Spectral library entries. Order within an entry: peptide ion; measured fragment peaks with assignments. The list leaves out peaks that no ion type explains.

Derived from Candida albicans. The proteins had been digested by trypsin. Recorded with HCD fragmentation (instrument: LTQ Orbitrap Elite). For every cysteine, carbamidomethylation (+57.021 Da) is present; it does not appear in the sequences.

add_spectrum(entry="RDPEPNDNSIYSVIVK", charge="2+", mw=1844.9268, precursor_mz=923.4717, mz_array=[129.10,130.09,136.08,147.11,199.11,227.10,246.18,272.14,359.27,498.23,504.22,513.22,560.76,569.76,651.29,685.81,694.81,735.34,824.36,914.97,1007.42,1025.44,1138.52,1370.62,1371.59,1388.61,1487.69,1572.78,1600.78], intensity_array=[75,51,86,100,14,28,82,56,36,46,27,33,27,15,21,61,29,22,31,16,15,33,46,25,20,19,45,16,29], assignment=["y1-H2O","y1-NH3","Imm-Y","y1","internal PE-CO","internal PE","y2","b2","y3","b4","b9-H2O^2","b9^2","b10-H2O^2","b10^2","b11^2","b12-H2O^2","b12^2","b13-H2O^2","b7","prec-NH3^2","b9-H2O","b9","b10","b12-H2O","b12-NH3","b12","b13","a14","b14"])
Conf.: 99%

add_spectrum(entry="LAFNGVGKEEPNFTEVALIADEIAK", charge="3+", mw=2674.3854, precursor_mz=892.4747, mz_array=[102.06,120.08,129.10,130.09,147.11,157.13,171.11,185.13,186.12,187.07,201.12,212.10,218.15,231.10,234.13,245.08,262.12,300.16,316.12,319.14,330.17,331.24,332.20,359.17,401.21,413.24,429.20,444.22,460.28,486.23,575.31,585.31,589.27,602.34,646.35,702.36,743.88,744.37,759.43,808.40,817.40,872.52,943.55,1028.51,1037.54,1042.62,1045.53,1171.66,1256.64,1272.71], intensity_array=[8,100,22,7,16,31,6,36,8,6,7,23,22,11,6,8,16,8,12,10,7,13,9,9,7,7,18,8,14,9,19,11,7,6,45,8,6,10,45,10,9,39,50,6,6,22,21,15,8,12], assignment=["Imm-E","Imm-F","y1-H2O","y1-NH3","y1","a2","internal VA","b2","internal GK","internal AD","y2-NH3","internal PN","y2","internal TE","internal FN-CO","internal DE","internal FN","internal EVA","internal ADE","internal FNG","internal TEV","y3","b3","internal PNF","internal TEVA","internal EVAL","internal IADE","internal GKEE","y4","b5-NH3","y5","b6-NH3","internal PNFTE","b6","y6","b13^2","b14-H2O^2","b14-NH3^2","y7","b15-H2O^2","b15^2","y8","y9","b10-NH3","y19^2","y10","b10","y11","b12","y12"])
Conf.: 99%

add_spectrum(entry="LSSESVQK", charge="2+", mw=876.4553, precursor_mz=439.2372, mz_array=[101.07,102.06,129.10,130.09,147.11,173.13,183.11,201.12,257.16,258.15,270.15,275.17,286.11,304.12,315.17,330.18,374.24,391.15,461.27,590.32,677.35,746.37,764.38], intensity_array=[17,10,44,16,23,75,8,31,36,54,8,45,21,20,10,8,13,8,35,13,74,11,100], assignment=["Imm-Q","Imm-E","y1-H2O","y1-NH3","y1","a2","b2-H2O","b2","y2-H2O","y2-NH3","b3-H2O","y2","internal SSE-H2O","internal SSE","internal SVQ","y6-H2O^2","y3","internal SSES","y4","y5","y6","y7-H2O","y7"])
Conf.: 99%

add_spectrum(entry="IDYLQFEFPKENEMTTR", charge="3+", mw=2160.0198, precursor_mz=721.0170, mz_array=[101.07,102.06,120.08,136.08,175.12,201.12,226.16,229.12,242.15,249.12,251.10,259.11,276.14,277.12,279.10,392.18,508.26,553.27,626.81,751.34,764.86,819.89,820.38,828.89,880.39,885.43,1008.49,1024.48,1105.54,1252.61,1381.65,1528.71], intensity_array=[5,4,19,100,6,9,4,13,6,26,6,18,3,17,6,8,3,10,5,4,5,3,7,4,5,3,3,3,19,6,3,3], assignment=["Imm-Q","Imm-E","Imm-F","Imm-Y","y1","a2","internal PK","b2","internal LQ","internal FE-CO","internal DY-CO","internal FE-H2O","internal QF","internal FE","internal DY","b3","y4","y9^2","y10^2","y6","y12^2","y13-H2O^2","y13-NH3^2","y13^2","y7","y14^2","y8","y16^2","y9","y10","y11","y12"])
Conf.: 99%

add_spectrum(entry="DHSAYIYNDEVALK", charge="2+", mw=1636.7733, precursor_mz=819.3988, mz_array=[102.06,110.07,129.10,130.09,136.08,147.11,171.11,225.10,235.09,253.09,260.20,322.12,331.24,340.13,393.15,411.16,430.31,546.24,559.35,574.23,656.38,674.39,687.31,951.49,1064.57,1208.49,1227.63,1298.67,1385.70,1386.70], intensity_array=[8,32,34,17,24,35,6,29,9,100,17,16,11,29,24,18,5,6,7,18,6,6,12,14,10,7,15,10,11,12], assignment=["Imm-E","Imm-H","y1-H2O","y1-NH3","Imm-Y","y1","internal VA","a2","b2-H2O","b2","y2","b3-H2O","y3","b3","b4-H2O","b4","y4","a5","y5","b5","y6-H2O","y6","b6","y8","y9","b10","y10","y11","y12","y12 M+1"])
Conf.: 99%